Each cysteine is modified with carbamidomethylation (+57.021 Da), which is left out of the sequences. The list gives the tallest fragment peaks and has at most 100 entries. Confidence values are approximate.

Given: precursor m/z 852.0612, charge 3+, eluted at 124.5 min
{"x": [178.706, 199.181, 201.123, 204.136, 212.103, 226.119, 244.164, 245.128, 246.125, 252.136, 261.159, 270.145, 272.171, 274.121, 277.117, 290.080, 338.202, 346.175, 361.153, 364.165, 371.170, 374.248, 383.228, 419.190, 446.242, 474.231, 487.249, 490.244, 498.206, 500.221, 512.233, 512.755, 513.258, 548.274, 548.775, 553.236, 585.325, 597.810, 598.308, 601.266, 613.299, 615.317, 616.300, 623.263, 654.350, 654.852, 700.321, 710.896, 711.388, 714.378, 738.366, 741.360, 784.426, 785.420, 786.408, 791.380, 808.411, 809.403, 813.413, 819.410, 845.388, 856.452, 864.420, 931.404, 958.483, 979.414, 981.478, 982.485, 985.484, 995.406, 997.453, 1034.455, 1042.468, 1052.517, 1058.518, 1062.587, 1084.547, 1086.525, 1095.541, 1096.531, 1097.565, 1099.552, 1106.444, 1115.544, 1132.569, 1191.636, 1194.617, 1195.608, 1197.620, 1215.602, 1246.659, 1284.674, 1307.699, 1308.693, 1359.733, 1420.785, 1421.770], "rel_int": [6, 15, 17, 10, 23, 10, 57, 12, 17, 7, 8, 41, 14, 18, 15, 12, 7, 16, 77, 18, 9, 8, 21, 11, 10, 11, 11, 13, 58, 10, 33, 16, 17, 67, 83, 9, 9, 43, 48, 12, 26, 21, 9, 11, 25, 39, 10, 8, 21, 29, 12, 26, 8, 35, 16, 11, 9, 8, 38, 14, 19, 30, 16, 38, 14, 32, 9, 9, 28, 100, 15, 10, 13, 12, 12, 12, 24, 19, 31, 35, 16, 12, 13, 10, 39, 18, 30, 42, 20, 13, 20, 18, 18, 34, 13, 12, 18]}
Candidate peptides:
1. SLCIPFTPLCELQPGAM[+15.9949]CVCGK	fairly confident, 90%
Modifications: oxidation on M17
Molecular formula: C108H176N28O33S5
Calculated mass: 2553.1558 Da
Mass error: +2.3 ppm
Bonds covered: 8 of 21
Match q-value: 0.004
Residues whose order the peaks leave open: S1-L2, P5-T7, P8-Q13, P14-M17, C18-V19, G21-K22
Annotated peaks:
995.406,y9
361.153,b3
498.206,y9++
931.404,y9-CH4SO
364.165,y3
201.123,b2
819.410,b7
1106.444,y10-NH3
474.231,b4
623.263,y5
446.242,a4
204.136,y2
Likely interfering peptide: RLEEGDLPNAVLLFEAAVQQDPK/3 at m/z 851.44, with y2 244.164, y4 487.249, b6 700.321, y6 714.378, b7 813.413, y8 856.452, b10 1095.541, b12 1307.699

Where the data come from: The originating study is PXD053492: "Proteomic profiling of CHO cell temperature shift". Sample origin: Cricetulus griseus. Proteolytic enzyme: trypsin. Instrument: Orbitrap Eclipse (fragmentation by HCD).